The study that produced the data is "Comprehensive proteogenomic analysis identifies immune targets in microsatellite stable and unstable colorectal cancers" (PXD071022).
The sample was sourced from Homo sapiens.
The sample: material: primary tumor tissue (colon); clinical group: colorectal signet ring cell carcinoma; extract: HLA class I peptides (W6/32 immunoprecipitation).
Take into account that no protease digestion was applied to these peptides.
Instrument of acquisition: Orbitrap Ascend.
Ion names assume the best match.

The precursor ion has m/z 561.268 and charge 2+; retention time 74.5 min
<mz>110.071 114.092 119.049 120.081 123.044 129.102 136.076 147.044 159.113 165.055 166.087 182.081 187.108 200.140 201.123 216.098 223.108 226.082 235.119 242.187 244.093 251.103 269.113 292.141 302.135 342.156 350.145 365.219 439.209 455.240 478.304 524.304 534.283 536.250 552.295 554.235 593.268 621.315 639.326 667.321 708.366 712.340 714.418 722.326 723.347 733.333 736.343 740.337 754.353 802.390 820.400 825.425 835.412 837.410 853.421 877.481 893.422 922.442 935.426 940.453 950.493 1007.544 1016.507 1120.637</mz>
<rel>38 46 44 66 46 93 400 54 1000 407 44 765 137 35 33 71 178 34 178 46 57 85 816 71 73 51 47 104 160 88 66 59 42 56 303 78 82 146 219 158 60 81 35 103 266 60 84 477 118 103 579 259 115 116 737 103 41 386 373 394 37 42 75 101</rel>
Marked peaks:
ion	m/z
y1 +Y	182.08
y2 +S	269.11
y6	723.35
y7 +P	820.40
y8 +D	935.43
b2 +SV	187.11
b3 +D	302.14
b5 +PH	536.25
b6 +G	593.27
b7 +F	740.34
b8 +I	853.42
b9 +S	940.45
y2-H2O	251.10
y7-H2O	802.39
b7-H2O	722.33
b8-H2O	835.41
b9-H2O	922.44
a2	159.11
a7	712.34
a8	825.43
int(IS)	201.12
int(PH)	235.12
int(PHG)	292.14
int(HGF)	342.16
int(DPH)	350.15
int(PHGF)	439.21
int(HGFI)	455.24
int(PHGFI)	552.30
int(PHGFIS)	639.33
immonium H	110.07
immonium F	120.08
immonium Y	136.08
Suggested sequence: SVDPHGFISY
Reliability: 99%
Mods: none
Calculated mass: 1120.5189 Da
Share of listed intensity explained: 76%
Bond coverage: 8 of 9
Protein match: Mitochondrial import inner membrane translocase subunit TIM50 (TIMM50, Q3ZCQ8)
Protein positions: 207-216
Species: Homo sapiens
Residues the ladder does not order: S1-V2